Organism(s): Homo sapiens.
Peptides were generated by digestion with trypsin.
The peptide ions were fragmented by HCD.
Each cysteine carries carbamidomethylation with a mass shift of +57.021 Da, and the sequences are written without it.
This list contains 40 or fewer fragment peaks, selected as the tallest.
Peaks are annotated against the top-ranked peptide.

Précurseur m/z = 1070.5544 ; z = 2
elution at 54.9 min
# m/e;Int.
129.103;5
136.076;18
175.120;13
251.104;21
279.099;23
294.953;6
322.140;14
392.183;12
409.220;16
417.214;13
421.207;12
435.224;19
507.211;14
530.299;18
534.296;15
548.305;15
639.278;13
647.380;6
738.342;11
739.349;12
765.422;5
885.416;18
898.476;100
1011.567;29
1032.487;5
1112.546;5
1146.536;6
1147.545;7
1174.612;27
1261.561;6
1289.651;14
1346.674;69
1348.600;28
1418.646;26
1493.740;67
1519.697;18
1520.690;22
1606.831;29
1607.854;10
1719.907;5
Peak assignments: y(1) 175.12 | y(8) 898.48 | y(9) 1011.57 | y(10) 1174.61 | y(11) 1289.65 | y(12) 1346.67 | y(13) 1493.74 | y(14) 1606.83 | y(15) 1719.91 | b(4) 421.21 | b(5) 534.30 | b(6) 647.38 | int. SY 251.10 | int. DY 279.10 | int. SYA 322.14 | int. DYL 392.18 | int. SYAL 435.22 | immonium Y 136.08
Possible identities:
#1 VSYALLFGDYLPQ[Deamidated]NIQAAR	unlikely, 30%
#2 VSYALLFGDYLPQNIQ[Deamidated]AAR	unlikely, 30%
#3 VSYALLFGDYLPQN[Deamidated]IQAAR	unlikely, 30%
Too few site-determining ions to place the modification firmly.
Taxon: Homo sapiens
Neutral mass: 2139.094 Da